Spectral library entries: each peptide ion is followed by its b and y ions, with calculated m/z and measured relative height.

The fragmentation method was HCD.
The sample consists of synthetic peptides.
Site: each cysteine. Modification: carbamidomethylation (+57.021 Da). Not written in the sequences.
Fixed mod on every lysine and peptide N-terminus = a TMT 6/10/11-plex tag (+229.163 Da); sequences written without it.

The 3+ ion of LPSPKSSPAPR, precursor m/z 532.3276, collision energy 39
mz:175.119 int:80 "y1"
mz:272.172 int:40 "y2"
mz:343.254 int:380 "b1"
mz:440.262 int:40 "y4"
mz:491.328 int:40 "b5++"
mz:527.339 int:40 "b3"
mz:534.822 int:200 "y8++"
mz:578.361 int:170 "b7++"
mz:614.326 int:30 "y6"
mz:626.864 int:1000 "y10++"
mz:662.405 int:170 "b9++"
mz:710.932 int:40 "b10++"
mz:1068.636 int:10 "y8"
mz:1252.721 int:20 "y10"

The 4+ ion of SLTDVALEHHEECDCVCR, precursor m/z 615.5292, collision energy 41
mz:175.119 int:210 "y1"
mz:317.202 int:180 "b1"
mz:335.150 int:80 "y2"
mz:430.286 int:200 "b2"
mz:434.218 int:60 "y3"
mz:531.334 int:100 "b3"
mz:594.249 int:200 "y4"
mz:598.330 int:10 "b9++"
mz:632.729 int:100 "y9++"
mz:646.361 int:1000 "b4"
mz:666.859 int:20 "b10++"
mz:701.258 int:50 "y10++"
mz:709.276 int:60 "y5"
mz:731.380 int:10 "b11++"
mz:745.429 int:140 "b5"
mz:816.466 int:120 "b6"
mz:822.322 int:10 "y12++"
mz:857.840 int:20 "y13++"
mz:869.306 int:80 "y6"
mz:929.551 int:10 "b7"
mz:998.349 int:100 "y7"
mz:1058.593 int:30 "b8"
mz:1127.391 int:150 "y8"
mz:1195.652 int:10 "b9"
mz:1264.450 int:100 "y9"

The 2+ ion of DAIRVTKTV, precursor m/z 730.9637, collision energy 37
mz:345.197 int:90 "b1"
mz:416.234 int:50 "b2"
mz:466.808 int:20 "y6++"
mz:523.350 int:30 "y7++"
mz:529.318 int:50 "b3"
mz:558.869 int:1000 "y8++"
mz:576.392 int:40 "y3"
mz:621.900 int:120 "b7++"
mz:672.424 int:120 "b8++"
mz:677.440 int:70 "y4"
mz:685.419 int:60 "b4"
mz:776.508 int:80 "y5"
mz:784.488 int:10 "b5"
mz:885.536 int:10 "b6"
mz:932.609 int:20 "y6"
mz:1116.730 int:40 "y8"

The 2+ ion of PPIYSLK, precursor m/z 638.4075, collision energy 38
mz:327.223 int:220 "b1"
mz:376.276 int:1000 "y1"
mz:424.276 int:70 "b2"
mz:489.360 int:480 "y2"
mz:537.360 int:430 "b3"
mz:576.392 int:860 "y3"
mz:700.423 int:350 "b4"
mz:739.455 int:800 "y4"
mz:787.455 int:320 "b5"
mz:852.539 int:140 "y5"
mz:900.539 int:170 "b6"
mz:949.592 int:930 "y6"

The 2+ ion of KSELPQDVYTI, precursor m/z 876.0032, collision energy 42
mz:132.102 int:20 "y1"
mz:233.150 int:80 "y2"
mz:507.323 int:70 "b5++"
mz:571.353 int:120 "b6++"
mz:587.428 int:90 "b1"
mz:628.866 int:1000 "b7++"
mz:674.460 int:40 "b2"
mz:678.400 int:30 "b8++"
mz:803.503 int:230 "b3"
mz:916.587 int:120 "b4"
mz:1141.698 int:10 "b6"
mz:1256.725 int:70 "b7"

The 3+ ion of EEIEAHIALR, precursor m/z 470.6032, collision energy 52
mz:175.119 int:490 "y1"
mz:288.203 int:50 "y2"
mz:305.195 int:20 "y5++"
mz:359.213 int:470 "b1"
mz:472.324 int:230 "y4"
mz:488.255 int:1000 "b2"
mz:601.339 int:210 "b3"
mz:609.383 int:30 "y5"
mz:680.420 int:20 "y6"
mz:730.382 int:190 "b4"
mz:801.419 int:30 "b5"

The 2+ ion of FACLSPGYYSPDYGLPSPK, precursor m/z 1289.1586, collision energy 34
mz:376.276 int:70 "y1"
mz:377.239 int:160 "b1"
mz:448.276 int:80 "b2"
mz:473.328 int:710 "y2"
mz:560.361 int:50 "y3"
mz:608.306 int:240 "b3"
mz:657.413 int:1000 "y4"
mz:721.390 int:270 "b4"
mz:770.497 int:100 "y5"
mz:808.422 int:640 "b5"
mz:827.519 int:190 "y6"
mz:962.497 int:100 "b7"
mz:990.582 int:250 "y7"
mz:1125.560 int:160 "b8"
mz:1202.662 int:200 "y9"
mz:1375.655 int:150 "b10"
mz:1587.735 int:110 "b12"
mz:1769.895 int:60 "y14"

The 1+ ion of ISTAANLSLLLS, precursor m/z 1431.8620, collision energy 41
mz:343.254 int:630 "b1"
mz:430.286 int:540 "b2"
mz:531.334 int:710 "b3"
mz:602.371 int:930 "b4"
mz:645.418 int:150 "y6"
mz:673.408 int:750 "b5"
mz:759.461 int:220 "y7"
mz:787.451 int:1000 "b6"
mz:900.535 int:300 "b7"
mz:987.567 int:250 "b8"
mz:1100.651 int:20 "b9"

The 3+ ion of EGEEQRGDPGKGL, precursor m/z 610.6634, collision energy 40
mz:350.731 int:110 "y5++"
mz:359.213 int:90 "b1"
mz:416.234 int:30 "b2"
mz:479.743 int:60 "b6++"
mz:508.254 int:20 "b7++"
mz:545.277 int:140 "b3"
mz:546.381 int:40 "y3"
mz:565.767 int:1000 "b8++"
mz:578.835 int:110 "y9++"
mz:603.403 int:100 "y4"
mz:643.357 int:20 "y10++"
mz:674.319 int:190 "b4"
mz:700.456 int:680 "y5"
mz:736.389 int:40 "y12++"
mz:802.378 int:40 "b5"
mz:815.482 int:10 "y6"
mz:872.504 int:30 "y7"
mz:1130.528 int:40 "b8"

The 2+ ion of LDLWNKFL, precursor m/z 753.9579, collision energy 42
mz:343.254 int:170 "b1"
mz:458.281 int:1000 "b2"
mz:571.365 int:310 "b3"
mz:614.876 int:80 "b6++"
mz:636.428 int:130 "y3"
mz:688.411 int:20 "b7++"
mz:750.471 int:180 "y4"
mz:757.445 int:150 "b4"
mz:871.488 int:160 "b5"
mz:936.550 int:110 "y5"
mz:1049.635 int:90 "y6"
mz:1164.661 int:60 "y7"

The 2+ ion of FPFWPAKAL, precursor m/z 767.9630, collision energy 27
mz:377.239 int:1000 "b1"
mz:457.787 int:20 "y6++"
mz:474.291 int:20 "b2"
mz:560.397 int:30 "y3"
mz:579.847 int:110 "y8++"
mz:621.360 int:70 "b3"
mz:666.897 int:150 "b7++"
mz:702.416 int:160 "b8++"
mz:728.487 int:380 "y5"
mz:807.439 int:200 "b4"
mz:914.566 int:60 "y6"
mz:1061.635 int:20 "y7"
mz:1158.687 int:460 "y8"

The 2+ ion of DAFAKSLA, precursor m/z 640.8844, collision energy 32
mz:203.139 int:20 "y2"
mz:345.197 int:410 "b1"
mz:416.234 int:230 "b2"
mz:496.302 int:400 "b5++"
mz:539.818 int:510 "b6++"
mz:563.303 int:200 "b3"
mz:596.361 int:1000 "b7++"
mz:634.340 int:180 "b4"
mz:647.429 int:170 "y4"
mz:718.466 int:210 "y5"
mz:865.534 int:190 "y6"
mz:936.572 int:240 "y7"

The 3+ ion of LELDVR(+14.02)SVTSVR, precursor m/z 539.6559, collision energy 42
mz:175.119 int:380 "y1"
mz:274.187 int:20 "y2"
mz:343.254 int:130 "b1"
mz:361.219 int:30 "y3"
mz:409.746 int:10 "y7++"
mz:459.280 int:1000 "y8++"
mz:462.267 int:80 "y4"
mz:472.297 int:210 "b2"
mz:528.816 int:20 "b7++"
mz:561.336 int:50 "y5"
mz:573.336 int:20 "y10++"
mz:578.350 int:10 "b8++"
mz:585.381 int:90 "b3"
mz:628.874 int:20 "b9++"
mz:637.857 int:20 "y11++"
mz:648.367 int:240 "y6"
mz:672.390 int:40 "b10++"
mz:700.408 int:510 "b4"
mz:799.476 int:20 "b5"

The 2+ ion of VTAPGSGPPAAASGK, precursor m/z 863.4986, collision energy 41
mz:329.239 int:750 "b1"
mz:376.276 int:160 "y1"
mz:415.750 int:30 "y7++"
mz:430.286 int:1000 "b2"
mz:433.297 int:260 "y2"
mz:464.277 int:110 "y8++"
mz:501.323 int:590 "b3"
mz:520.329 int:370 "y3"
mz:591.366 int:300 "y4"
mz:598.376 int:30 "b4"
mz:613.341 int:30 "y12++"
mz:655.398 int:90 "b5"
mz:662.403 int:260 "y5"
mz:733.441 int:90 "y6"
mz:742.430 int:120 "b6"
mz:799.451 int:220 "b7"
mz:830.493 int:270 "y7"
mz:896.504 int:20 "b8"
mz:927.546 int:320 "y8"
mz:984.568 int:160 "y9"
mz:1064.594 int:40 "b10"
mz:1071.600 int:80 "y10"
mz:1128.621 int:70 "y11"
mz:1135.631 int:30 "b11"
mz:1206.668 int:10 "b12"
mz:1225.674 int:260 "y12"
mz:1296.711 int:40 "y13"
mz:1397.759 int:30 "y14"